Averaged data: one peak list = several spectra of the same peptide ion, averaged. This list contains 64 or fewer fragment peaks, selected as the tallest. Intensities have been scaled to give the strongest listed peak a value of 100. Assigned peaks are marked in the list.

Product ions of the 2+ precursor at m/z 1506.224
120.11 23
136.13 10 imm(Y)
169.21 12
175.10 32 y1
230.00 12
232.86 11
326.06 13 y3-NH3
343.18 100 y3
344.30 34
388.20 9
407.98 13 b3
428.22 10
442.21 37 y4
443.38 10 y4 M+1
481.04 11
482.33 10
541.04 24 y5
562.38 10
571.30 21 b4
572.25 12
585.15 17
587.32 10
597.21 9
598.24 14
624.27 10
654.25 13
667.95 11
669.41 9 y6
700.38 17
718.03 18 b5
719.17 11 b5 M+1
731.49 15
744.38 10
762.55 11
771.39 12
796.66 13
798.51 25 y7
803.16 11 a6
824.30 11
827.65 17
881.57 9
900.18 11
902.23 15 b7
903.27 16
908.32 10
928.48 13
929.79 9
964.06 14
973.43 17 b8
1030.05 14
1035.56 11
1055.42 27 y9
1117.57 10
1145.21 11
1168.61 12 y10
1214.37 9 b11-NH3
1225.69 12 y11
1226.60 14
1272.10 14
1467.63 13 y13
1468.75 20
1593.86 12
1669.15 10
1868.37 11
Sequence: DEYYM[Oxidation]IAAGNSLSLNQGIQEEQVVPAR [near certain]
PTMs: oxidation on M5
Theoretical neutral mass: 3010.4342 Da
Share of listed intensity explained: 44%
Bond coverage: 15 of 26
Protein match: DNA-directed RNA polymerase subunit beta (rpoB, P16023)
Location: 482-508
Organism: Zea mays

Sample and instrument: Species: Zea mays. How were the ions fragmented? By HCD. Fragment tolerance: 0.5 m/z.